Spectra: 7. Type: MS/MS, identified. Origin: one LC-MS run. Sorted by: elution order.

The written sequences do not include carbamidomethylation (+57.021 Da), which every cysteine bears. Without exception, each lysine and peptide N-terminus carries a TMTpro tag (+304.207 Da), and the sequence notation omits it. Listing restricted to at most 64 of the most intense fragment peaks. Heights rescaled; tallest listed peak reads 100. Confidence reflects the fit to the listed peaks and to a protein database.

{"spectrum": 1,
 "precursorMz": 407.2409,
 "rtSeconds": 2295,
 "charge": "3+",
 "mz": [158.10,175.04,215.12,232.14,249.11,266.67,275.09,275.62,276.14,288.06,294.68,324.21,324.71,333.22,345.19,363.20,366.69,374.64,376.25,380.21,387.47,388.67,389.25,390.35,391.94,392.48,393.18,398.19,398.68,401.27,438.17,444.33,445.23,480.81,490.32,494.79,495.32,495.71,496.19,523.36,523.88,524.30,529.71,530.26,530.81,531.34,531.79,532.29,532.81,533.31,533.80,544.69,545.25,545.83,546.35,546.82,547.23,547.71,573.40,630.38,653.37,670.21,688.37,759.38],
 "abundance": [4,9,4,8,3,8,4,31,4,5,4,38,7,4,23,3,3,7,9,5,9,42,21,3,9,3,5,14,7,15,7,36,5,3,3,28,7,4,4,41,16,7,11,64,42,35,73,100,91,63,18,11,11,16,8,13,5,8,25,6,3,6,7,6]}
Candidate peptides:
* ARDEVLGR [0.99]
Monoisotopic mass: 1218.7005 Da
Protein: non-specific serine/threonine protein kinase (KY5_1593, A0A291Q4G6)
Residues whose order the peaks leave open: none
Peak assignments: 175.04 y1+, 232.14 y2+, 345.19 y3+, 444.33 y4+, 573.40 y5+, 688.37 y6+, 376.25 b1+, 532.29 b2+, 266.67 b2++, 324.21 b3++, 388.67 b4++, 494.79 b6++, 523.36 b7++, 630.38 b3-NH3+, 401.27 parent-H2O+++, 445.23 y4+ iso1

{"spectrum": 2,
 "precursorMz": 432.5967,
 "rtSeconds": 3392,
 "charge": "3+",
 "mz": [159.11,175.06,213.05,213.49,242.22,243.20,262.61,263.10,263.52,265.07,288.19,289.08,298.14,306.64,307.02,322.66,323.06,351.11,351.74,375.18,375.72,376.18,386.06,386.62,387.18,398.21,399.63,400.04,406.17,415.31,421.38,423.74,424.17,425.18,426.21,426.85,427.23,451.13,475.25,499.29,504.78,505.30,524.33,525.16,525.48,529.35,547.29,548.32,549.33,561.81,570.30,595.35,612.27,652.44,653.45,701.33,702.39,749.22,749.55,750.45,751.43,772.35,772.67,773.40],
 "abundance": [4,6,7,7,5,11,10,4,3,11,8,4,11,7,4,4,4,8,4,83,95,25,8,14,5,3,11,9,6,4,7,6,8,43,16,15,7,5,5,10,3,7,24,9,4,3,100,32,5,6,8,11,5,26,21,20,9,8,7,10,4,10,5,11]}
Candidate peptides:
* ELPGAVHLR [0.99]
Monoisotopic mass: 1294.7682 Da
Protein: Putative glycosyltransferase (KY5_4995c, A0A291QEX9)
Residues whose order the peaks leave open: E1-L2
Peak assignments: 175.06 y1+, 288.19 y2+, 425.18 y3+, 524.33 y4+, 262.61 y4++, 595.35 y5+, 298.14 y5++, 652.44 y6+, 375.72 y7++, 547.29 b2+, 701.33 b4+, 772.35 b5+, 386.62 b5++, 504.78 b7++, 406.17 a1+, 426.85 parent-H2O+++, 426.21 y3+ iso1, 525.16 y4+ iso1, 548.32 b2+ iso1, 702.39 b4+ iso1

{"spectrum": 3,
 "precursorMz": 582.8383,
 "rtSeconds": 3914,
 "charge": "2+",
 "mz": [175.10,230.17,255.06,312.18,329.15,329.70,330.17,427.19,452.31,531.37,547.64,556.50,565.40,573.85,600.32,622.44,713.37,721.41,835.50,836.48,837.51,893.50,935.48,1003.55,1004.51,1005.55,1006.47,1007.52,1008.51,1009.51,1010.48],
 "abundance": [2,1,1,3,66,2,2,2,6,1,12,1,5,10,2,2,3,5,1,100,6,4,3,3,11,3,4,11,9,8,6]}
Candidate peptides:
* FIGVDGPR [0.99]
Monoisotopic mass: 1163.6623 Da
Protein: DUF3710 domain-containing protein (KY5_5998, A0A291QHM4)
Residues whose order the peaks leave open: G3-V4
Peak assignments: 175.10 y1+, 329.15 y3+, 713.37 y7+, 452.31 b1+, 565.40 b2+, 721.41 b4+, 836.48 b5+, 893.50 b6+, 312.18 y3-NH3+, 573.85 parent-H2O++, 837.51 b5+ iso1

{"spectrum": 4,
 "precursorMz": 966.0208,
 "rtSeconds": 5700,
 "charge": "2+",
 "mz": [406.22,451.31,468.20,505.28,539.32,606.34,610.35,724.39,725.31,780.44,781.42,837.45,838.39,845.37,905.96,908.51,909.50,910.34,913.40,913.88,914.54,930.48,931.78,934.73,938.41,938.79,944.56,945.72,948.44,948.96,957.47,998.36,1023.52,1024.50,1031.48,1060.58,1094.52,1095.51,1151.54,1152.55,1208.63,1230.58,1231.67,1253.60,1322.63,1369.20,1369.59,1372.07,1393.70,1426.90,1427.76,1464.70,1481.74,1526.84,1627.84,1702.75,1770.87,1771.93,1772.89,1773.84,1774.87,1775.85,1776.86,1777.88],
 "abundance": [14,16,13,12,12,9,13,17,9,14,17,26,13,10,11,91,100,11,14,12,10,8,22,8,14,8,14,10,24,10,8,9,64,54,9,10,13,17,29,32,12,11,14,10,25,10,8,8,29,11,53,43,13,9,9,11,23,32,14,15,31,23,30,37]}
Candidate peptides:
* YAANLADGAPFTFLR [0.99]
Monoisotopic mass: 1930.0273 Da
Protein: Spermidine synthase (KY5_1026c, A0A291Q3J9)
Residues whose order the peaks leave open: D7-A9, P10-R15
Peak assignments: 780.44 y6+, 1023.52 y9+, 1094.52 y10+, 468.20 b1+, 539.32 b2+, 610.35 b3+, 724.39 b4+, 837.45 b5+, 1151.54 b9+, 1230.58 b10-H2O+, 1231.67 b10-NH3+, 908.51 y8+ or b6+, 725.31 b4+ iso1, 838.39 b5+ iso1

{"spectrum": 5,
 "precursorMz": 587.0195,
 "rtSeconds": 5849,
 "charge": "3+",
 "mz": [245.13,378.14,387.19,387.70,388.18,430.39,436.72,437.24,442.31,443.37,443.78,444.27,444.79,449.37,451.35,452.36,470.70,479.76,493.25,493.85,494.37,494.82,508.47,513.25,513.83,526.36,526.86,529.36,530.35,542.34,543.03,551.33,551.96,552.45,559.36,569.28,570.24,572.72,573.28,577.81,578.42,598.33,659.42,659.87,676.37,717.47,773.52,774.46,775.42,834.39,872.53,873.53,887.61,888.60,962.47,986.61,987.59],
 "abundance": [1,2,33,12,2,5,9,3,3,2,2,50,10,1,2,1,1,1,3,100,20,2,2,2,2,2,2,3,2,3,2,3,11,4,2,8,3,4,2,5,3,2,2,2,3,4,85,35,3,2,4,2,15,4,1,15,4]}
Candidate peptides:
* ELGIGIVPFSPLGR [0.99]
Monoisotopic mass: 1758.0364 Da
Protein: Aldo-keto reductase (KY5_1377, A0A291Q4G3)
Residues whose order the peaks leave open: E1-G3, F9-S10, P11-R14
Peak assignments: 442.31 y4+, 676.37 y6+, 773.52 y7+, 387.19 y7++, 872.53 y8+, 436.72 y8++, 493.25 y9++, 578.42 y11++, 717.47 b4+, 887.61 b6+, 444.27 b6++, 986.61 b7+, 542.34 b8++, 569.28 y11-H2O++, 873.53 y8+ iso1, 888.60 b6+ iso1, 987.59 b7+ iso1

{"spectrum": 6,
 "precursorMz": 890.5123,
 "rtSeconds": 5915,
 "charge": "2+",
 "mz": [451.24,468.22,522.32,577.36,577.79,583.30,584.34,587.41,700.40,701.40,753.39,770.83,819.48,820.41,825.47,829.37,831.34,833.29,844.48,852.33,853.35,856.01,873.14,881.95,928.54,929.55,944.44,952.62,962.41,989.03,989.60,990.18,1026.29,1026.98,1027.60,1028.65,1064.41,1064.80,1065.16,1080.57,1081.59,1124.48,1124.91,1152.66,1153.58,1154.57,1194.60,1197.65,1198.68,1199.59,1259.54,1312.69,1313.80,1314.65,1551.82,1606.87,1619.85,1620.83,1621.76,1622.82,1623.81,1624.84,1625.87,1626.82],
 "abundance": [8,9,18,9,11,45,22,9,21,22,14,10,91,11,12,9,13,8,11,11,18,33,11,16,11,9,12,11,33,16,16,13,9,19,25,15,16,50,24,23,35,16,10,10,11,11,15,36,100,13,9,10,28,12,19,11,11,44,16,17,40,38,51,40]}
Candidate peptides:
* YDGLVVEIGLLER [0.90]
Monoisotopic mass: 1779.0103 Da
Protein: ATPase involved in DNA repair (KY5_1296, A0A291Q4B5)
Residues whose order the peaks leave open: G3-L4, G9-R13
Peak assignments: 587.41 y5+, 700.40 y6+, 829.37 y7+, 928.54 y8+, 1027.60 y9+, 1197.65 y11+, 1312.69 y12+, 468.22 b1+, 583.30 b2+, 753.39 b4+, 852.33 b5+, 1080.57 b7+, 584.34 b2+ iso1, 929.55 y8+ iso1, 1028.65 y9+ iso1

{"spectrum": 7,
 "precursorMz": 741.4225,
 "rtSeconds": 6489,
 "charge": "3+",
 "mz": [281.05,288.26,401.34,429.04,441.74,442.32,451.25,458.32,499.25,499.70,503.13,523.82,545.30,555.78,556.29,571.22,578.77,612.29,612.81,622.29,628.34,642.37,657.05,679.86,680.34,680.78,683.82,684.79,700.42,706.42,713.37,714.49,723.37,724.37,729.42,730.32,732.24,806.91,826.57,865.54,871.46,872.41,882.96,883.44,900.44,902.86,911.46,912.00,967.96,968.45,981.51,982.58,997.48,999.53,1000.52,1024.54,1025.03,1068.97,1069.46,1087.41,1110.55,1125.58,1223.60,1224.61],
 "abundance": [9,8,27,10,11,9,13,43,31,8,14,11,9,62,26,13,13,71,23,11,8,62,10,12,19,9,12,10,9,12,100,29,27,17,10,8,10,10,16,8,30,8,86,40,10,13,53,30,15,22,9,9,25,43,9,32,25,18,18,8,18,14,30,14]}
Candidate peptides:
* GM[+15.9949]LFLDLIQEGNLGLIR [0.99]
Monoisotopic mass: 2221.2465 Da
Protein: RNA polymerase sigma factor SigA (sigA, A0A291QGY4)
Residues whose order the peaks leave open: G1-L3, F4-D6, E10-N12
Peak assignments: 288.26 y2+, 401.34 y3+, 458.32 y4+, 571.22 y5+, 871.46 y8+, 999.53 y9+, 622.29 b3+, 997.48 b6+, 499.25 b6++, 1110.55 b7+, 555.78 b7++, 1223.60 b8+, 612.29 b8++, 826.57 b12++, 882.96 b13++, 911.46 b14++, 967.96 b15++, 1024.54 b16++, 872.41 y8+ iso1, 1000.52 y9+ iso1, 1224.61 b8+ iso1

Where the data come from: Sample organism: Streptomyces formicae. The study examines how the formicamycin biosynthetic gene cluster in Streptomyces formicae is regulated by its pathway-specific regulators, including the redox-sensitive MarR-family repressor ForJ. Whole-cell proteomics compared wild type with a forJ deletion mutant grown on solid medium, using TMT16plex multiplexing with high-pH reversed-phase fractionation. Recorded for this sample: material: whole-cell biomass; medium: SFM agar; time: 5 days growth. Protease used: trypsin. Spectra were recorded on Orbitrap Eclipse using CID fragmentation. MS2 resolution: low (0.5 m/z tolerance).